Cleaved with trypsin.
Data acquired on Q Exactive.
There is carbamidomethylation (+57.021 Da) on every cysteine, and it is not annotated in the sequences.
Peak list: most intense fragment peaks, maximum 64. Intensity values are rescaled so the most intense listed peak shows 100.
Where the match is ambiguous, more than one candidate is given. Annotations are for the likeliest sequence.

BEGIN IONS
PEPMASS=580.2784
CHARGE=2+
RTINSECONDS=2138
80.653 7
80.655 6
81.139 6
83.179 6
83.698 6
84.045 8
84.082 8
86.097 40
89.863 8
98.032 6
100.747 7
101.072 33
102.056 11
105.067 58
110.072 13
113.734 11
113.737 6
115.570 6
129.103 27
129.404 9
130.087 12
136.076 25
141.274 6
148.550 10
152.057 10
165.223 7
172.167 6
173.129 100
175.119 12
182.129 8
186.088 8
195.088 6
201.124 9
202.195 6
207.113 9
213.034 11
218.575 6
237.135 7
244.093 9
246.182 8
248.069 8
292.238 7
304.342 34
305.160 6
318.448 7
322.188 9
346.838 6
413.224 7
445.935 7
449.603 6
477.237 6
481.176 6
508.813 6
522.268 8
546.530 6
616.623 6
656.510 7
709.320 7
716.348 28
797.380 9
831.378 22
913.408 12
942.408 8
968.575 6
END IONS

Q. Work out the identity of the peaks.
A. {"175.119": "y1", "322.188": "y2", "522.268": "y4", "716.348": "y6", "831.378": "y7", "201.124": "b2", "305.160": "y2-NH3", "942.408": "y8-NH3", "173.129": "a2", "84.045": "immonium E-H2O", "86.097": "immonium L/I", "101.072": "immonium Q", "102.056": "immonium E", "110.072": "immonium H"}

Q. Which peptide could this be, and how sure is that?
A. SLQDGHAEFR - 99%

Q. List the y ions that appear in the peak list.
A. y1, y2, y4, y6 and y7.

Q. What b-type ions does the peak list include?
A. b2.